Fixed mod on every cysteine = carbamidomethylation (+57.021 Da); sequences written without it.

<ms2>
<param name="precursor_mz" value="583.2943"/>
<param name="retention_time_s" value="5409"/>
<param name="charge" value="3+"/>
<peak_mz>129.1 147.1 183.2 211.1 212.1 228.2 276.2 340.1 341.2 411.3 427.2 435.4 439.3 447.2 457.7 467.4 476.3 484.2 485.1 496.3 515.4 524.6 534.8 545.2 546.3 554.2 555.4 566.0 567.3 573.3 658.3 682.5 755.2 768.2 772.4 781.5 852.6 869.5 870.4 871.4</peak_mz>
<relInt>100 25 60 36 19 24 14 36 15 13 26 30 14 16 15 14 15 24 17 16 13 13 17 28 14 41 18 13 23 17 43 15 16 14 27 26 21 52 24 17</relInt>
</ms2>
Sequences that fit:
1. VKPIEVDPNLS(ph)EAEK [0.99]
PTMs: phosphorylation on S11
Molecular formula: C73H123N18O29P
Calculated mass: 1746.8441 Da
Intensity explained: 48%
Backbone bonds with an ion: 6 of 14
Protein match: General amino-acid permease GAP1 (GAP1, P19145)
Protein positions: 62-76
Neutral mass: 1746.861 Da
Stretches of unproven order: V1-K2, P3-E5, V6-D7, P8-S11, E12-A13
What each peak is: 129.1 is y(1)-H2O; 147.1 is y(1); 211.1 is b(2)-NH3; 228.2 is b(2); 276.2 is y(2); 435.4 is y(8)-H3PO4²⁺ or y(7)²⁺; 476.3 is y(4); 484.2 is y(8)²⁺; 545.2 is y(5)-H3PO4; 567.3 is b(5); 658.3 is y(6)-H3PO4; 772.4 is y(7)-H3PO4; 781.5 is b(7); 869.5 is y(8)-H3PO4

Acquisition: Material from Saccharomyces cerevisiae was analysed. Peptides were produced with trypsin as the protease. The experiment used Orbitrap Fusion Lumos as its mass spectrometer. Fragment tolerance: 0.5 m/z.